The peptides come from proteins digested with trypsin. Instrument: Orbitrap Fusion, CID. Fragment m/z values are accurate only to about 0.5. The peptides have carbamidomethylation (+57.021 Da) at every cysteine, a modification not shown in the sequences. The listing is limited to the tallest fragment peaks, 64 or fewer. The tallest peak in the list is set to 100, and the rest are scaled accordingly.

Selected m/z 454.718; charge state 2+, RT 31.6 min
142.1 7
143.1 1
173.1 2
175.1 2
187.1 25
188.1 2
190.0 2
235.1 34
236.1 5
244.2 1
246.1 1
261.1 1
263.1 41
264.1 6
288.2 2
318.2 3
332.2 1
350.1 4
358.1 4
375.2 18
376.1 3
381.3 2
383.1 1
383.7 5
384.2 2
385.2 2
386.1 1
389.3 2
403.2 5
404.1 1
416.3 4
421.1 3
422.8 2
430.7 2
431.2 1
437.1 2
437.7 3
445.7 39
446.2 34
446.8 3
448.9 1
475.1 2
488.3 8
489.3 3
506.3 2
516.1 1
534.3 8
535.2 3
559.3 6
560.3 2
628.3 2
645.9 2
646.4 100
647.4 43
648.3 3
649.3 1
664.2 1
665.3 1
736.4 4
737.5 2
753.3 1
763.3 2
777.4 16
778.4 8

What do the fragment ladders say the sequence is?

Converting the precursor at m/z 454.718 (2+) to neutral mass gives 907.421 Da.

y series, read from the C-terminus, beginning at water plus a proton (19.018):
y? 318.2: +299.2 = possibly L/I + W
y? 375.2: +57.0 = G
y? 488.3: +113.1 = L/I
y? 559.3: +71.0 = A
y? 646.4: +87.1 = S
y? 777.4: +131.0 = M
Last y ion to whole peptide (MH+): 131.0 = M

Stepping through the b ions from the N-terminus, beginning from a proton (1.007):
b2 263.1: +262.1 = possibly D + F, or D + M(+15.99), or M + M, or V + Y
b3 350.1: +87.0 = S
b4 421.1: +71.0 = A
b5 534.3: +113.2 = L/I
b? 648.3: +114.0 = a gap consistent with N, or G + G
Last b -> MH+ - H2O (whole peptide): 242.1 = possibly E + L/I, or K/Q + N

b 648.3 plus y 318.2 differs from the neutral mass plus two protons by 57.1 = G

So far the sequence reads MMSALGG(242.1 Da), with masses in place of the unread parts. Leu and Ile weigh the same, so both are written L.

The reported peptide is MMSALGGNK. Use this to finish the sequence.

- NK: calculated 242.138, observed 242.1
The peptide's calculated mass is 907.426 Da.

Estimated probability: 99%
Peaks accounted for: [(235.1, "a2+"), (263.1, "b2+"), (318.2, "y3+"), (350.1, "b3+"), (358.1, "y4-NH3+"), (375.2, "y4+"), (376.1, "y4+ 13C"), (403.2, "b4-H2O+"), (404.1, "b4-H2O+ 13C"), (421.1, "b4+"), (445.7, "precursor-H2O++"), (488.3, "y5+"), (489.3, "y5+ 13C"), (534.3, "b5+"), (535.2, "b5+ 13C"), (559.3, "y6+"), (560.3, "y6+ 13C"), (646.4, "y7+"), (647.4, "y7+ 13C"), (648.3, "b7+"), (649.3, "b7+ 13C"), (777.4, "y8+"), (778.4, "y8+ 13C")]